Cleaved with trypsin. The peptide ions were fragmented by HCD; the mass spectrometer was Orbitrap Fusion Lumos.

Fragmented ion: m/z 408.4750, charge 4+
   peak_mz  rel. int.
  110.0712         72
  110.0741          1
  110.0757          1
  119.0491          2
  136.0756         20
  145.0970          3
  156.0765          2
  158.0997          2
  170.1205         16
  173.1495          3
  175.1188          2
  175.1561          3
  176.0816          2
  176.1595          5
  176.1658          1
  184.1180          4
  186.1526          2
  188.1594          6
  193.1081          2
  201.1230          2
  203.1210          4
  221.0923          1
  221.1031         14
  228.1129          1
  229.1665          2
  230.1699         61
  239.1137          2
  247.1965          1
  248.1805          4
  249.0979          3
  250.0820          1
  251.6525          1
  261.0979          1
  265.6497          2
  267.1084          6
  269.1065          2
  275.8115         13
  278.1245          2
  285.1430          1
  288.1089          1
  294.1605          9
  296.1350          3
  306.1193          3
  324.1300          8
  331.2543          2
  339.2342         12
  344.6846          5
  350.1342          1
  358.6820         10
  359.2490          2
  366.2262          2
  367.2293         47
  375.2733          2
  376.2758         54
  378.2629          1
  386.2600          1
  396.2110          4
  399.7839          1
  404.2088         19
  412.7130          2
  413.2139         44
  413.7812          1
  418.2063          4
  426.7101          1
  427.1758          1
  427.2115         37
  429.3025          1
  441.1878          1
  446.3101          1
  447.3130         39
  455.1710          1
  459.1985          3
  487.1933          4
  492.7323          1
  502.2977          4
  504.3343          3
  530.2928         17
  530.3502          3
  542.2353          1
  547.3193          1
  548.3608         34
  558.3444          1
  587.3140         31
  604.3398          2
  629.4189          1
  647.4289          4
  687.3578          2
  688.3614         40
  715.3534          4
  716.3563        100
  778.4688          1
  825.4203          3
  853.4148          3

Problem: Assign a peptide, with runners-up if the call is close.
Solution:
1) (tmt)-HYGEHMVTAK(tmt): 99%

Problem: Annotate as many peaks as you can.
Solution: 110.0712 (immonium H) | 136.0756 (immonium Y) | 184.1180 (b1++) | 201.1230 (int(VT)) | 221.0923 (int(YG)) | 230.1699 (tag ion) | 239.1137 (int(EH-CO)) | 249.0979 (int(EH-H2O)) | 265.6497 (b2++) | 267.1084 (int(EH)) | 269.1065 (int(HM)) | 285.1430 (b5+++) | 294.1605 (b3++) | 306.1193 (int(GEH-H2O)) | 324.1300 (int(GEH)) | 339.2342 (a1) | 350.1342 (int(YGE)) | 358.6820 (b4++) | 359.2490 (y1-NH3) | 367.2293 (b1) | 376.2758 (y1) | 418.2063 (b5-H2O++) | 427.2115 (b5++) | 429.3025 (y2-H2O) | 447.3130 (y2) | 455.1710 (int(GEHM)) | 487.1933 (int(YGEH)) | 492.7323 (b6++) | 502.2977 (a2) | 530.2928 (b2) | 530.3502 (y3-H2O) | 548.3608 (y3) | 587.3140 (b3) | 629.4189 (y4-H2O) | 647.4289 (y4) | 688.3614 (a4) | 716.3563 (b4) | 778.4688 (y5) | 825.4203 (a5) | 853.4148 (b5)